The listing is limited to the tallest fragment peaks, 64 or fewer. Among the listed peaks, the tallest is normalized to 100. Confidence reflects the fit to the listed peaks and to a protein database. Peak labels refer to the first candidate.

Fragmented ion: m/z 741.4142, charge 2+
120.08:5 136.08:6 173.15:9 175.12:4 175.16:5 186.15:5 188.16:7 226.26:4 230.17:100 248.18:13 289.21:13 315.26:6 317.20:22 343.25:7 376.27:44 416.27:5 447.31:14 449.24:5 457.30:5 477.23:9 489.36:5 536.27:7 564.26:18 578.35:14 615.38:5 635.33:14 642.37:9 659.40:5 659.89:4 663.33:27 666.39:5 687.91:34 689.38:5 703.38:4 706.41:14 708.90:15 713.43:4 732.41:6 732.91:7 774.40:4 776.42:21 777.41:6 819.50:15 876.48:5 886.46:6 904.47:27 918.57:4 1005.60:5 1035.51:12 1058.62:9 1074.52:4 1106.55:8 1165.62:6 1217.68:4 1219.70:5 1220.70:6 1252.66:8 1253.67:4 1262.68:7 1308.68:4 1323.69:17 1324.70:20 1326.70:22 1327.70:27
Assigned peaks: 376.27: y_1; 447.31: y_2; 578.35: y_3; 706.41: y_4; 819.50: y_5; 1005.60: y_7; 1165.62: y_8; 317.20: b_1; 477.23: b_2; 564.26: b_3; 663.33: b_4; 776.42: b_5; 904.47: b_6; 1035.51: b_7; 1106.55: b_8; 689.38: y_4-NH3; 886.46: b_6-H2O; 289.21: a_1; 449.24: a_2; 536.27: a_3; 635.33: a_4; 876.48: a_6; 732.41: parent-H2O^2; 230.17: cleaved tag; 732.91: parent-H2O^2+i
Putative peptide: [TMT6plex]-SC[Carbamidomethyl]SVLQMAK[TMT6plex]
Conf.: confident
Modifications: a TMT 6/10/11-plex tag on the N-terminus, carbamidomethylation on C2 and a TMT 6/10/11-plex tag on K9
Chemical formula: C57[13C]8H114N14[15N]2O18S2
Theoretical neutral mass: 1480.8148 Da
Protein match: Phosphatidylinositol 3,4,5-trisphosphate 5-phosphatase 2 (INPPL1, O15357)
Species: Homo sapiens

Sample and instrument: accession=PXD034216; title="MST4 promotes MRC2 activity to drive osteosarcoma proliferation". Taxonomy: Homo sapiens. Sample conditions: strain: SaOS-2; material: osteosarcoma cells; tmt mix: MST4 overexpression and empty vector control, three replicates each. Peptides were generated by digestion with trypsin. The fragmentation method was HCD, and the measurements were made on Orbitrap Fusion.